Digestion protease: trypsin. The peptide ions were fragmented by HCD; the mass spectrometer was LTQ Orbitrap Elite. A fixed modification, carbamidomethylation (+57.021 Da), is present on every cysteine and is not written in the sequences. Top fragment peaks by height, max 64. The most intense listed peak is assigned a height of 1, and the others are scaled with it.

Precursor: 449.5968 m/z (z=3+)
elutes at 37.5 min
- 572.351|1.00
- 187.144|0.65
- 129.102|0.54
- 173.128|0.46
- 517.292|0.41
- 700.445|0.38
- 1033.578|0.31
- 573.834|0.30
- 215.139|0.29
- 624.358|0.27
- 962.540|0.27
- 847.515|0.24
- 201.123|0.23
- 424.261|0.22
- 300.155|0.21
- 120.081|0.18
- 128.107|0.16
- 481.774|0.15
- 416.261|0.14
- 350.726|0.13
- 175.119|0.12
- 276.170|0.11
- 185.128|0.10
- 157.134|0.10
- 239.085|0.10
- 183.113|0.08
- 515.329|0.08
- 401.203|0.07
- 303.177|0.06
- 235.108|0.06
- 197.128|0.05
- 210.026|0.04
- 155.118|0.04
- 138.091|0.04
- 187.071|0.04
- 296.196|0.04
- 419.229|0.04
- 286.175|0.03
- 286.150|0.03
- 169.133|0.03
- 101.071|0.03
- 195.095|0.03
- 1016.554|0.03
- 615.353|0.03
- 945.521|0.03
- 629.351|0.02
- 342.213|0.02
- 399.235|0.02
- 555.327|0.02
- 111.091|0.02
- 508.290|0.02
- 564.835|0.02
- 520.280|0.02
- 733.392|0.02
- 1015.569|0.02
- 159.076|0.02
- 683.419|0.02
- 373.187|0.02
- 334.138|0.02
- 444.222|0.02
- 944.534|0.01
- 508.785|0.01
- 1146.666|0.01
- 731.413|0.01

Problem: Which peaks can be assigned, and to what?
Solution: 101.071 Q immonium, 120.081 F immonium, 157.134 int LA-CO, 159.076 int AD-CO, 173.128 a2, 175.119 y1, 183.113 b2-H2O, 185.128 int LA, 187.071 int AD, 187.144 int TL-CO, 197.128 int TL-H2O, 201.123 b2, 215.139 int TL, 276.170 int FK, 286.150 y2-NH3, 286.175 int TLA, 296.196 b3-H2O, 300.155 int LAD, 303.177 y2, 334.138 int ADF, 342.213 y6-NH3(2+), 350.726 y6(2+), 399.235 y3-NH3, 401.203 int TLAD, 416.261 y3, 424.261 y7(2+), 481.774 y8(2+), 508.290 y9-H2O(2+), 515.329 y4, 517.292 y9(2+), 555.327 y5-NH3, 564.835 y10-H2O(2+), 572.351 y5, 573.834 y10(2+), 615.353 y11-H2O(2+), 624.358 y11(2+), 683.419 y6-NH3, 700.445 y6, 847.515 y7, 944.534 y8-H2O, 945.521 y8-NH3, 962.540 y8, 1015.569 y9-H2O, 1016.554 y9-NH3, 1033.578 y9, 1146.666 y10

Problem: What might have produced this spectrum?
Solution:
1. VTLADFKGVLQR, 99%

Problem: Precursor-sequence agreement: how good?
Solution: The expected m/z is 449.5979, making the error -2.4 ppm.